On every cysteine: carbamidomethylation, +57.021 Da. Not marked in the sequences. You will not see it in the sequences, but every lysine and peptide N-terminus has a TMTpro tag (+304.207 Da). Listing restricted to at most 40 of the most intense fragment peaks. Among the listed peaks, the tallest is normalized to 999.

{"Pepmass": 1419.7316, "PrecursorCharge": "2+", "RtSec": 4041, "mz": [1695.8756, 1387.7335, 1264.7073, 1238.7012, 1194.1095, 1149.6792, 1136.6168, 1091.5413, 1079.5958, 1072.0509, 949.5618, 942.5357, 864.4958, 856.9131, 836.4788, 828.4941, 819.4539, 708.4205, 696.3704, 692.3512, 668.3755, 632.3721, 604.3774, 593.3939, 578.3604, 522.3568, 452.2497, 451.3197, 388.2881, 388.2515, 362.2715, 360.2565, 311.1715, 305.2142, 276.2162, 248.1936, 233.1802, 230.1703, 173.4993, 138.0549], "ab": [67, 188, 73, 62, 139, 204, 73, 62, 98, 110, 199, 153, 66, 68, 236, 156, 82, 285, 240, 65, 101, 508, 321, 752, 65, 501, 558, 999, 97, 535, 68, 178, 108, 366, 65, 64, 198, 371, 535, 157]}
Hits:
- M[Oxidation]PFPVNHGASSEDSLLQDAAK	confident, 99%
Modified residues: oxidation on M1 | Molecular formula: C111[13C]14H198N28[15N]4O40S | Theoretical neutral mass: 2837.4515 Da | Explained intensity: 68% | Bond coverage: 11 of 20 | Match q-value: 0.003 | Protein match: Ubiquitin carboxyl-terminal hydrolase isozyme L1 (Uchl1, Q00981) | Location: 179-199 | Order not shown by the fragments: P2-F3, P4-H7, G8-E12, S14-L15
Interpreted peaks:
  451.32 y1
  522.36 y2
  593.39 y3
  708.42 y4
  836.48 y5
  949.56 y6
  1149.68 y8
  1264.71 y9
  1695.88 y14
  1072.05 y18++
  1194.11 y20++
  452.25 b1
  696.37 b3
  819.45 y5-NH3
  632.37 b3-CH4SO
  828.49 b5-CH4SO
  942.54 b6-CH4SO
  1079.60 b7-CH4SO
  1136.62 b8-CH4SO
  668.38 a3
  1387.73 parent-CH4SO++
  311.17 internal PVN
  692.35 internal PFPVNH
  305.21 cleaved tag

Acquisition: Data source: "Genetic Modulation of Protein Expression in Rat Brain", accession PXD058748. Organism(s): Rattus norvegicus. Experimental condition: material: whole brain. Digestion was done with trypsin. Run on Orbitrap Fusion, fragmented with HCD.